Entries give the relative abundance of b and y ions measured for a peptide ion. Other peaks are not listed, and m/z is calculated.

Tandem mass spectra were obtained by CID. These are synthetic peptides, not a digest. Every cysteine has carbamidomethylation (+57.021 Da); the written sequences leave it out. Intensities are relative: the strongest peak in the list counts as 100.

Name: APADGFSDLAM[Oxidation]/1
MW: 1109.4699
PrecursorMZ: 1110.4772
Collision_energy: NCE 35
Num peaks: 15
350.174 3 y3
355.161 5 b4
412.183 2 b5
465.201 2 y4
552.233 6 y5
559.251 15 b6
646.283 10 b7
699.302 6 y6
756.323 22 y7
761.310 66 b8
871.350 11 y8
874.394 74 b9
942.387 8 y9
945.431 100 b10
1039.440 10 y10

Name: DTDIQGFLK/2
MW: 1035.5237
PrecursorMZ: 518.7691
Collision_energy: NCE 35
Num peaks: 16
217.082 25 b2
260.197 15 y2
332.109 28 b3
353.218 1 y6 2+
407.265 6 y3
410.732 5 y7 2+
445.193 43 b4
461.256 4 y8 2+
464.287 58 y4
573.251 19 b5
592.345 85 y5
630.273 4 b6
705.429 30 y6
777.341 16 b7
820.456 100 y7
890.425 25 b8

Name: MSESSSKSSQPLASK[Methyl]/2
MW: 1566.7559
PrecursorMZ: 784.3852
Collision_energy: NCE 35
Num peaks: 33
248.160 5 y2
319.198 7 y3
348.122 3 b3
369.160 2 b7 2+
372.716 2 y7 2+
432.282 2 y4
435.154 3 b4
480.280 3 y9 2+
522.186 1 b5
523.796 4 y10 2+
529.334 56 y5
567.312 7 y11 2+
609.218 3 b6
610.828 50 y12 2+
657.393 11 y6
675.349 19 y13 2+
718.865 28 y14 2+
737.313 9 b7
744.425 31 y7
824.345 9 b8
831.457 100 y8
911.378 4 b9
959.552 28 y9
1039.436 17 b10
1046.584 32 y10
1133.616 20 y11
1136.489 1 b11
1220.648 11 y12
1249.573 4 b12
1320.610 8 b13
1349.691 2 y13
1407.642 3 b14
1436.723 1 y14

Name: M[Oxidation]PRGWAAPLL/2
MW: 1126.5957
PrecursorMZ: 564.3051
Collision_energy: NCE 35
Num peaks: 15
245.186 7 y2
342.239 66 y3
393.689 3 b7 2+
401.197 1 b3
413.276 11 y4
442.261 36 y8 2+
458.218 2 b4
484.313 36 y5
490.787 6 y9 2+
498.758 100 b9 2+
644.297 3 b5
715.334 10 b6
786.372 86 b7
883.515 4 y8
996.508 7 b9

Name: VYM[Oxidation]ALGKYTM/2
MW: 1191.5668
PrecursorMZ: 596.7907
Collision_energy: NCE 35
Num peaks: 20
251.106 35 y2
263.139 52 b2
300.147 4 y5 2+
356.689 9 y6 2+
392.207 9 y7 2+
410.174 43 b3
414.169 43 y3
465.725 65 y8 2+
471.741 9 b8 2+
481.212 57 b4
522.265 87 b9 2+
542.264 78 y4
547.256 35 y9 2+
651.317 35 b6
712.370 39 y6
779.412 30 b7
783.407 57 y7
930.442 96 y8
942.475 78 b8
1043.523 100 b9

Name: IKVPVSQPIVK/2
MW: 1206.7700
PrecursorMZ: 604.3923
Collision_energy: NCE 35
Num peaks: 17
242.186 18 b2
341.255 27 b3
359.265 1 y3
434.269 2 y8 2+
456.318 2 y4
483.803 10 y9 2+
531.340 1 b10 2+
537.376 2 b5
547.850 3 y10 2+
584.377 1 y5
671.409 2 y6
752.466 2 b7
770.477 1 y7
867.530 100 y8
962.603 1 b9
966.598 33 y9
1061.672 3 b10

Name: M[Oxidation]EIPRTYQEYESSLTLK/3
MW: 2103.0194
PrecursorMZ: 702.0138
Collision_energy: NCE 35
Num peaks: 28
260.197 1 y2
277.085 5 b2
361.245 2 y3
372.689 1 b6 2+
390.169 19 b3
470.753 2 y8 2+
474.329 1 y4
518.250 7 b8 2+
561.361 4 y5
582.771 16 b9 2+
599.304 1 y10 2+
648.393 17 y6
664.303 9 b10 2+
680.835 45 y11 2+
728.824 7 b11 2+
772.340 3 b12 2+
777.435 17 y7
809.410 3 y13 2+
857.936 100 y14 2+
907.434 4 b7
914.478 27 y15 2+
922.922 3 b15 2+
940.499 13 y8
978.999 4 y16 2+
1035.493 3 b8
1069.541 8 y9
1164.535 4 b9
1197.600 1 y10

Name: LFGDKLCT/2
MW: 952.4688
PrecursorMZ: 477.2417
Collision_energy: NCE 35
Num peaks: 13
261.160 35 b2
280.096 3 y2
318.181 2 b3
417.713 13 b7 2+
420.700 5 y7 2+
433.208 2 b4
521.275 2 y4
561.303 2 b5
636.302 3 y5
674.387 4 b6
693.324 100 y6
834.418 9 b7
840.392 8 y7

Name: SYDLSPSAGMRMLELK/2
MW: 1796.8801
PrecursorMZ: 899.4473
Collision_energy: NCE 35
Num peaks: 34
260.197 4 y2
366.130 13 b3
389.239 3 y3
479.214 3 b4
502.324 3 y4
524.786 1 y9 2+
566.246 8 b5
568.302 1 y10 2+
616.828 37 y11 2+
633.364 4 y5
660.344 22 y12 2+
705.331 3 b13 2+
716.886 78 y13 2+
769.853 6 b14 2+
774.400 23 y14 2+
789.465 7 y6
821.368 2 b8
826.395 6 b15 2+
855.931 8 y15 2+
878.389 5 b9
920.506 4 y7
977.527 18 y8
1009.430 2 b10
1048.564 9 y9
1135.596 9 y10
1165.531 5 b11
1232.649 100 y11
1296.571 4 b12
1319.681 27 y12
1409.655 11 b13
1432.765 2 y13
1538.698 41 b14
1547.792 3 y14
1651.782 14 b15

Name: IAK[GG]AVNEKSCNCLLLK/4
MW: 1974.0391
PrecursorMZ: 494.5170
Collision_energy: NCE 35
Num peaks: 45
147.113 3 y1
185.128 13 b2
187.144 1 y3 2+
214.137 2 b3 2+
243.686 6 y4 2+
249.655 2 b4 2+
260.197 6 y2
299.190 13 b5 2+
323.701 2 y5 2+
352.533 1 b9 3+
356.211 6 b6 2+
373.281 24 y3
379.204 1 y9 3+
380.723 2 y6 2+
405.877 2 b10 3+
420.732 3 b7 2+
422.218 2 y10 3+
427.266 10 b3
443.891 14 b11 3+
460.738 19 y7 2+
486.365 34 y4
498.303 2 b4
504.254 2 y8 2+
516.934 2 y13 3+
528.296 2 b9 2+
534.929 8 b13 3+
568.302 14 y9 2+
572.624 31 b14 3+
597.647 90 y14 3+
608.311 4 b10 2+
610.318 8 b15 3+
621.326 68 y15 3+
632.823 41 y10 2+
646.396 9 y5
665.333 7 b11 2+
689.844 100 y11 2+
711.415 2 b6
739.379 5 y12 2+
745.348 16 b12 2+
760.439 4 y6
774.897 6 y13 2+
801.890 7 b13 2+
840.457 1 b7
858.432 10 b14 2+
1007.501 1 y8

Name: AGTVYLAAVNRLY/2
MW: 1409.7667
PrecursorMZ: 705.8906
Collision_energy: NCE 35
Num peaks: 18
295.165 4 y2
451.266 3 y3
492.245 1 b5
558.812 100 b11 2+
565.309 13 y4
605.329 4 b6
615.354 57 b12 2+
664.378 8 y5
676.366 5 b7
735.415 8 y6
747.404 4 b8
806.452 6 y7
846.472 5 b9
919.536 3 y8
960.515 2 b10
1082.599 3 y9
1116.616 16 b11
1229.700 2 b12

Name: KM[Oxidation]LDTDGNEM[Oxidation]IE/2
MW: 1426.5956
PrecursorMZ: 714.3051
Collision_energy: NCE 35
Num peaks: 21
261.145 15 y2
276.138 2 b2
389.222 6 b3
408.180 10 y3
504.249 14 b4
510.719 3 b9 2+
537.222 3 y4
584.236 74 b10 2+
605.296 12 b5
640.779 100 b11 2+
651.265 3 y5
720.323 6 b6
777.345 6 b7
823.314 7 y7
891.388 14 b8
924.362 10 y8
1020.430 23 b9
1039.388 9 y9
1152.473 13 y10
1167.466 44 b10
1280.550 4 b11

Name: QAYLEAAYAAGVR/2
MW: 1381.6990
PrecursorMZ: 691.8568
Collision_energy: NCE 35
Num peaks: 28
200.103 3 b2
274.187 5 y2
318.677 5 y6 2+
331.209 33 y3
363.166 24 b3
389.714 2 y8 2+
402.246 39 y4
454.235 1 y9 2+
473.283 70 y5
476.250 9 b4
510.777 7 y10 2+
592.309 7 y11 2+
605.293 22 b5
627.828 2 y12 2+
636.346 86 y6
676.330 18 b6
707.383 68 y7
747.367 21 b7
778.421 100 y8
907.463 69 y9
910.430 20 b8
981.468 21 b9
1020.547 37 y10
1052.505 21 b10
1109.526 5 b11
1183.611 28 y11
1208.595 9 b12
1254.648 3 y12